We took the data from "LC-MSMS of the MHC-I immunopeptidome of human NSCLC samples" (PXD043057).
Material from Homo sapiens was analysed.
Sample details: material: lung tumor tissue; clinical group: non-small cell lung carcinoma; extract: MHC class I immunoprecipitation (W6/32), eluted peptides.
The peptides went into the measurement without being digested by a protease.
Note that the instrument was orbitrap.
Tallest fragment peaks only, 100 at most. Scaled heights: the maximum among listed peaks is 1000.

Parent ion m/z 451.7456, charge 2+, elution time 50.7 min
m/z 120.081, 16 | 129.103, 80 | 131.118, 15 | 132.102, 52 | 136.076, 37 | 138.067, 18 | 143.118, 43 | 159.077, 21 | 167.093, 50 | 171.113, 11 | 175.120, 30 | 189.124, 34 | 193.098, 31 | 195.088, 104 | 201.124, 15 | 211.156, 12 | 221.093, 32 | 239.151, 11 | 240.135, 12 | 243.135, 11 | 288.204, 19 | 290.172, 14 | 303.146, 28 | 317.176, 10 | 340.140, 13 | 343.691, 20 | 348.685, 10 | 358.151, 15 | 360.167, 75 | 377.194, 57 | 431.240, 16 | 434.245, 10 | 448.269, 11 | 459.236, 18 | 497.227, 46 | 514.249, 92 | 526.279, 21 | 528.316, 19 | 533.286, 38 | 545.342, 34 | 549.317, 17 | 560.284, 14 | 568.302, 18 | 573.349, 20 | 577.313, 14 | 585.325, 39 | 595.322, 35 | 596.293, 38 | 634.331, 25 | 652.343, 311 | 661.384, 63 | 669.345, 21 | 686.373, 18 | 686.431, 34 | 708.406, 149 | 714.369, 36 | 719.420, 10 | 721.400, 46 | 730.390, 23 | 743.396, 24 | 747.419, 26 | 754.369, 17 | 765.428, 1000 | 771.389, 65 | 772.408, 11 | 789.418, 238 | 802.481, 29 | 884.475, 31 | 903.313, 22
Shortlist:
1. HGYRVTGI | 0.99
Calculated monoisotopic mass: 901.4770 Da; Mass error: -0.4 ppm; Explained intensity: 57%; Bond coverage: 7 of 7; From protein: Antiviral innate immune response receptor RIG-I (RIGI, O95786); Position in protein: 317-324; Taxon: Homo sapiens; Measured neutral mass: 901.477 Da; Stretches of unproven order: none
Peak labels: 132.10 [y1], 136.08 [immonium Y], 159.08 [internal-TG], 167.09 [a2], 171.11 [y2-H2O], 189.12 [y2], 193.10 [internal-GY-CO], 195.09 [b2], 201.12 [internal-VT], 221.09 [internal-GY], 290.17 [y3], 340.14 [b3-H2O], 348.69 [b6-H2O²⁺], 358.15 [b3], 377.19 [b7-H2O²⁺], 497.23 [b4-NH3], 514.25 [b4], 528.32 [y5-NH3], 545.34 [y5], 596.29 [b5-NH3], 686.37 [a6], 708.41 [y6], 714.37 [b6], 743.40 [a7], 747.42 [y7-H2O], 754.37 [b7-NH3], 765.43 [y7], 771.39 [b7]